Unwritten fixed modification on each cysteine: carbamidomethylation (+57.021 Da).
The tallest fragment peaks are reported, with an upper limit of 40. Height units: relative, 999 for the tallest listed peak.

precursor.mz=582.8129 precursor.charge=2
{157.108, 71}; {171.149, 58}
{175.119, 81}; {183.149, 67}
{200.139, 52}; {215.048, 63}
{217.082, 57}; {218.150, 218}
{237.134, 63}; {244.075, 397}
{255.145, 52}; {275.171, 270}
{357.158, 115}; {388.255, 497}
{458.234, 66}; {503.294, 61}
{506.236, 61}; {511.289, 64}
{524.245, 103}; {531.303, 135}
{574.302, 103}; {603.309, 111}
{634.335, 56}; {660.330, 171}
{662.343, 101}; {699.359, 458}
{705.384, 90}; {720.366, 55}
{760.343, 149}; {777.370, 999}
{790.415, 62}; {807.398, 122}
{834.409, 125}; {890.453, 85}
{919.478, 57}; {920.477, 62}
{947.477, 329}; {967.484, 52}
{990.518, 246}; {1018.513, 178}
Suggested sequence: RQFVMDLGAK
Confidence: near certain, 99%
Formula: C51H85N15O14S; Precursor mass error: -0.7 ppm; Intensity explained: 57%; Backbone bonds with an ion: 6 of 9; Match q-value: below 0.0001; From protein: Crotonyl-CoA reductase (ccrA, Q5LXF6); Location: 248-257; Measured neutral mass: 1163.611 Da; Residues whose order the peaks leave open: R1-V4
Peaks accounted for:
- 200.139: y2-18
- 218.150: y2
- 275.171: y3
- 388.255: y4
- 531.303: b4
- 574.302: precursor-17^2+
- 662.343: b5
- 760.343: b6-17
- 777.370: b6
- 890.453: b7
- 919.478: a8
- 920.477: a8 isotope
- 947.477: b8
- 990.518: a9
- 1018.513: b9
Probable second peptide in the scan: VHEGTPVNPLPMQAPR (3+), giving y1 175.119, b2 237.134, b5 524.245, y6 699.359, b7 720.366, b8 834.409

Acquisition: Species listed for the study: Alteromonas macleodii and Ruegeria pomeroyi DSS-3. Enzymatic digestion was performed using trypsin. Measurements were performed with Orbitrap Fusion as the instrument.